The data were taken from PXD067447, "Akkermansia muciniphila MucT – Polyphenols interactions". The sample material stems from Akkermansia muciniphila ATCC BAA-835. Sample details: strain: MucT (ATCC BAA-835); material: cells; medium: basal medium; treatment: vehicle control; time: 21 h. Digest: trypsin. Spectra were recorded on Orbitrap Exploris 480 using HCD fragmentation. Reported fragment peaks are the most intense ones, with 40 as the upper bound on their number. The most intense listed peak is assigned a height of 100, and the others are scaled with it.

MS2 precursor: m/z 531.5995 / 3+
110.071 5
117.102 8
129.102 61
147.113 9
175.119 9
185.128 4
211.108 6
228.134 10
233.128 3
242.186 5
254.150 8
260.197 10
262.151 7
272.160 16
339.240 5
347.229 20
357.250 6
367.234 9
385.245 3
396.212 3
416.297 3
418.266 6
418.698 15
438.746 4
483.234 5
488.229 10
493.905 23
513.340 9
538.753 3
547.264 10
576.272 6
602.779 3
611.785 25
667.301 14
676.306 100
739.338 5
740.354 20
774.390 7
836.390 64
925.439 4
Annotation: y1 175.12, y6++ 396.21, y7++ 483.23, y8++ 547.26, y9++ 611.79, y10++ 676.31, y11++ 740.35, y11+++ 493.91, b2 242.19, y6-NH3 774.39, y8-NH3++ 538.75, y9-H2O++ 602.78, y10-H2O++ 667.30
Match: LKEEQC[Propionamide]PEAYRR, 0.90
Matched intensity: 42% | Bonds covered: 7 of 11 | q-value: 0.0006 | Organism: Akkermansia muciniphila | Precursor neutral mass: 1591.777 Da | Residues the ladder does not order: P7-R11